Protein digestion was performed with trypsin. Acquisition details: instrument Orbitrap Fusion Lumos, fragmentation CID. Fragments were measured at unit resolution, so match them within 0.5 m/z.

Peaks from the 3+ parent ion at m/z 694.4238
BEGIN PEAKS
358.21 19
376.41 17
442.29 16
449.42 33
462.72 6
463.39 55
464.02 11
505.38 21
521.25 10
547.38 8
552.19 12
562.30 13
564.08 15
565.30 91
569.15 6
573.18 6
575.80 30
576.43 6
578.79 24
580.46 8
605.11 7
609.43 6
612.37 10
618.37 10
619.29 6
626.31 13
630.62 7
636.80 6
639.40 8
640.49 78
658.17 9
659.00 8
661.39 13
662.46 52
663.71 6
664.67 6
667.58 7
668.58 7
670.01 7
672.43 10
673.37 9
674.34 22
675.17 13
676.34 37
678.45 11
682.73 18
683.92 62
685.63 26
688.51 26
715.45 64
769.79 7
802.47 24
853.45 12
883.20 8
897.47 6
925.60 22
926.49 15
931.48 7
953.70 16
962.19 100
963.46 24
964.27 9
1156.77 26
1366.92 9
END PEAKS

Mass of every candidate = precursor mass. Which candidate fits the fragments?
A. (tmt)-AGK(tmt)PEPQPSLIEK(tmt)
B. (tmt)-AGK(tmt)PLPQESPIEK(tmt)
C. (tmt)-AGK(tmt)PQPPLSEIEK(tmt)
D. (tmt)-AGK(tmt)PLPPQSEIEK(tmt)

Option B. b and y ions that find a matching peak: 9 for A, 16 for B, 9 for C and 14 for D.

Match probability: 99%
Assignments:
- y1, 376.41
- b5(2+), 463.39
- y2, 505.38
- y7-H2O(2+), 521.25
- b7(2+), 575.80
- y8(2+), 578.79
- y3, 618.37
- y9-H2O(2+), 626.31
- b8(2+), 640.49
- y10(2+) or b9(2+), 683.92
- precursor-H2O(3+), 688.51
- y4 or b3, 715.45
- y5, 802.47
- b12(2+), 853.45
- b5, 925.60
- b5+i, 926.49
- y6, 931.48
- y8, 1156.77
- y10 or b9, 1366.92